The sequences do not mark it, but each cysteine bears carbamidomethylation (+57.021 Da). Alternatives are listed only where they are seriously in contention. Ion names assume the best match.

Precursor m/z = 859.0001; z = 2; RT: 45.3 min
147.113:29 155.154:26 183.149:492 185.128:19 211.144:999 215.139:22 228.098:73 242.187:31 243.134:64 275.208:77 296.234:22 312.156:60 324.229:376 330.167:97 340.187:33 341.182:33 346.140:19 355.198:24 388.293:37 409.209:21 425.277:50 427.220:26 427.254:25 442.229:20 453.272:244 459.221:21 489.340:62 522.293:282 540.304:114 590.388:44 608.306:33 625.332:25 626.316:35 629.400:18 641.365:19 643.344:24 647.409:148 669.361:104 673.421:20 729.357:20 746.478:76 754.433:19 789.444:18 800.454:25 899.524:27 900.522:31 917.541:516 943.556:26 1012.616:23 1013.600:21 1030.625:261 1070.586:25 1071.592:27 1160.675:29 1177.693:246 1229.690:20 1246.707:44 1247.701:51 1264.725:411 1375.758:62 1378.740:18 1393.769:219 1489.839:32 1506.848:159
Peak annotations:
- 147.113: y1
- 183.149: a2
- 185.128: internal AL
- 211.144: b2
- 215.139: internal TL
- 242.187: internal LK
- 243.134: internal LE
- 275.208: y2
- 296.234: a3
- 312.156: internal LES-H2O
- 324.229: b3
- 330.167: internal LES
- 388.293: y3
- 425.277: a4
- 453.272: b4
- 489.340: y4
- 522.293: b5-H2O
- 540.304: b5
- 590.388: y5
- 629.400: y6-H2O
- 647.409: y6
- 669.361: b6-H2O
- 746.478: y7
- 789.444: y15²⁺
- 800.454: b7
- 899.524: y9-H2O
- 900.522: y9-NH3
- 917.541: y9
- 1012.616: y10-H2O
- 1013.600: y10-NH3
- 1030.625: y10
- 1070.586: b10
- 1071.592: b10 isotope
- 1160.675: y11-NH3
- 1177.693: y11
- 1246.707: y12-H2O
- 1247.701: y12-NH3
- 1264.725: y12
- 1375.758: y13-H2O
- 1393.769: y13
- 1489.839: y14-NH3
- 1506.848: y14
Leading candidate: (+26)-LALESFLGNVGTTLKK (90%)
Calculated mass: 1715.9822 Da | Precursor mass error: +2.0 ppm | Intensity explained: 91% | Protein: Histone family protein DNA-binding protein (Fjoh_0139, A5FNN8) | Stretches of unproven order: G8-N9

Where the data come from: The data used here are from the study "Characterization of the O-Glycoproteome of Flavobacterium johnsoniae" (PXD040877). The biological source of the sample is Flavobacterium johnsoniae UW101. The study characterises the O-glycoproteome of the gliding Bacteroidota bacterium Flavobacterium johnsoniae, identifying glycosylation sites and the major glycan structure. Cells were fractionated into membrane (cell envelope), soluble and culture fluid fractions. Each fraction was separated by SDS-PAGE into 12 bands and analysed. Experimental condition: strain: UW101; extract: SDS-PAGE gel bands, trypsin digest. The proteins underwent trypsin digestion. Spectra were acquired on Orbitrap Fusion Lumos.